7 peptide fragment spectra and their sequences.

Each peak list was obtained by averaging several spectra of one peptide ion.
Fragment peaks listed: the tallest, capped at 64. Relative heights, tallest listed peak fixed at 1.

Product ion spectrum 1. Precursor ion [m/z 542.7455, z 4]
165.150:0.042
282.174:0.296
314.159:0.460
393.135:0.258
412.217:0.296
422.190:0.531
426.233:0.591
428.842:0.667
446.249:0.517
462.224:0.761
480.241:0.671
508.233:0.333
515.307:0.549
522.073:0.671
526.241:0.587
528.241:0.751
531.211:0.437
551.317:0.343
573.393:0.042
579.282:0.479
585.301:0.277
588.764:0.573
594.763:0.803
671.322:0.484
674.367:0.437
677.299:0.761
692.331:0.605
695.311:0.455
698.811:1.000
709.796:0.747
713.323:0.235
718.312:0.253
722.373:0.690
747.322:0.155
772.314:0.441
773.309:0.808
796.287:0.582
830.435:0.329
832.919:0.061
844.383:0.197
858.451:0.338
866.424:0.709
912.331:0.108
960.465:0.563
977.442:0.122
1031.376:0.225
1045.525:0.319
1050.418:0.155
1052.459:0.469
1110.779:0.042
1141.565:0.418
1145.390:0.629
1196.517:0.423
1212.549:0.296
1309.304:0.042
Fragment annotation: y5 (713.323), y10 (1212.549), y12 2+ (698.811), b3 (282.174), b5 (526.241), b7 (772.314), y5-H2O (695.311), y13-H2O 2+ (747.322), b5-H2O (508.233)
Ranked matches:
* PLAEDMDPSAGIEEEYHHK [probable]

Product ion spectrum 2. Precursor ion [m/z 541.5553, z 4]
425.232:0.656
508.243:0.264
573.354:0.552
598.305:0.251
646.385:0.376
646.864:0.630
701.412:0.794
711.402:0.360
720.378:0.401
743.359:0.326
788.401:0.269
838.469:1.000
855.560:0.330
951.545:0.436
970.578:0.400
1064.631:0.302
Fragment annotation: y5 (573.354), y6 (701.412), y7 (838.469), y8 (951.545), y9 (1064.631), y11 2+ (646.864), b4 (425.232), b7 (743.359), b11-NH3 2+ (598.305), int(HQIE) (508.243), int(PMILHQ) (720.378)
Ranked matches:
* PLVDFGNKPMILHQIEALK [probable]

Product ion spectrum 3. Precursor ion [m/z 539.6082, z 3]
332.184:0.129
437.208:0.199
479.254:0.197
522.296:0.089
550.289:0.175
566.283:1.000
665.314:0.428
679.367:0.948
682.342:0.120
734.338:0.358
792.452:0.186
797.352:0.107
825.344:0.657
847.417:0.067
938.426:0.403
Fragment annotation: y3 (332.184), y4 (479.254), y5 (566.283), y6 (679.367), y7 (792.452), b4 (437.208), b5 (550.289), b6 (665.314), b7 (825.344), b8 (938.426), a5 (522.296), a7 (797.352)
Ranked matches:
* LHDAIDC(cam)LLSFANK [confident]

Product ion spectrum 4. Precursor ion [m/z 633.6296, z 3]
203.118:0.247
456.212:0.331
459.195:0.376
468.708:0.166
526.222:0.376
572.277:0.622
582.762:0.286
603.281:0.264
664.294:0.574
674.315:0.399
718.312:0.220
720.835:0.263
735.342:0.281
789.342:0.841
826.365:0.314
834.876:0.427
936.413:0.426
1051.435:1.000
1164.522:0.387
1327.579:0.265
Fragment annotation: y4 (456.212), y5 (603.281), y6 (674.315), y7 (789.342), y8 (936.413), y8 2+ (468.708), y9 (1051.435), y9 2+ (526.222), y10 (1164.522), y10 2+ (582.762), y11 (1327.579), y11 2+ (664.294), y12 2+ (720.835), y14 2+ (834.876), b4 (459.195), b5 (572.277), b6 (735.342), y14-NH3 2+ (826.365), b6-NH3 (718.312), a2 (203.118)
Ranked matches:
* MVNNIYLN(deam)FDAFHGDK [confident]

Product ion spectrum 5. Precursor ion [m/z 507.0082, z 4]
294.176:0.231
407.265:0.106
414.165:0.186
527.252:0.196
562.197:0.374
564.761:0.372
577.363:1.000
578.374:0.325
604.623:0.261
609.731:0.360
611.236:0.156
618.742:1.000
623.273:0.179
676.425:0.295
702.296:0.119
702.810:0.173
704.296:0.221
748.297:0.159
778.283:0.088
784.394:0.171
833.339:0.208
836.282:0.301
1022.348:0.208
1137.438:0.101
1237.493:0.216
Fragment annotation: y2 (294.176), y3 (407.265), y5 (577.363), y6 (676.425), y13 2+ (784.394), b11 2+ (618.742), b11-H2O 2+ (609.731), y5 iso1 (578.374)
Ranked matches:
* LTDAGHEHMEDIVGLIFK [probable]

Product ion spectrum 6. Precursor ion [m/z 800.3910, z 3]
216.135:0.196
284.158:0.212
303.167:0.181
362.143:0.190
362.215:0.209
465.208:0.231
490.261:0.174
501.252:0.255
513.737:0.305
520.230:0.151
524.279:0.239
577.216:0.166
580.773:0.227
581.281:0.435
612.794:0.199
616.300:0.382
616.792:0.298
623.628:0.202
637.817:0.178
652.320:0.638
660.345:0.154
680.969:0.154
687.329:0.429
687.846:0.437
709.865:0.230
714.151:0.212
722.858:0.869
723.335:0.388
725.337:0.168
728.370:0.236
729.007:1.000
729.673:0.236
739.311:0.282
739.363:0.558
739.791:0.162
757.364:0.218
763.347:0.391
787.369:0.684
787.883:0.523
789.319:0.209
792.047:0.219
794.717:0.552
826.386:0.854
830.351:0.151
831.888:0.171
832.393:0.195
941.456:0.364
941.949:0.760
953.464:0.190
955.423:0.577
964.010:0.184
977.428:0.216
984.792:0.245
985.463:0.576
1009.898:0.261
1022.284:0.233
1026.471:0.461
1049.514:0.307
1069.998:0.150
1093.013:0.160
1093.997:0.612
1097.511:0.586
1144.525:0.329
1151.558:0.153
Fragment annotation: y4 (524.279), y5 (652.320), y6 (739.363), y7 (826.386), y8 (955.423), y9 (1026.471), y9 2+ (513.737), y10 (1097.511), y18 2+ (941.456), y20 2+ (1049.514), y21 2+ (1093.013), y21 3+ (729.007), b11 2+ (580.773), b12 2+ (616.300), b14 2+ (687.329), b15 2+ (722.858), b16 2+ (787.369), y11-NH3 (1151.558), b3-H2O (284.158), precursor-NH3 3+ (794.717), b12 2+ iso1 (616.792), b16 2+ iso1 (787.883), y18 2+ iso1 (941.949)
Ranked matches:
* LTSESPTHVHAAAAAESSQYVSR [confident]

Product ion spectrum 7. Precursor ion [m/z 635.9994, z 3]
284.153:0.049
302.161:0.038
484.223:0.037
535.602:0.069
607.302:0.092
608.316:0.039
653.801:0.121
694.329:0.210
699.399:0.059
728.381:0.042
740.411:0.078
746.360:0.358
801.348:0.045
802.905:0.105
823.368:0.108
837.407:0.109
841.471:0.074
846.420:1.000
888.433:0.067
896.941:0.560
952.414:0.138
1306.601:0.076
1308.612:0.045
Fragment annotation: y5 (607.302), y6 (694.329), y7 (823.368), y8 (952.414), y12 (1306.601), y12 2+ (653.801), y14 2+ (746.360), y15 2+ (802.905), y15 3+ (535.602), y16 2+ (846.420), y17 2+ (896.941), b3 (302.161), b9 (841.471), y16-H2O 2+ (837.407), y17-NH3 2+ (888.433), b3-H2O (284.153), y5 iso1 (608.316)
Ranked matches:
* LTSIGKPSGIEESTEVMK [confident]

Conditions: The sample was sourced from Zea mays. Acquired with CID fragmentation.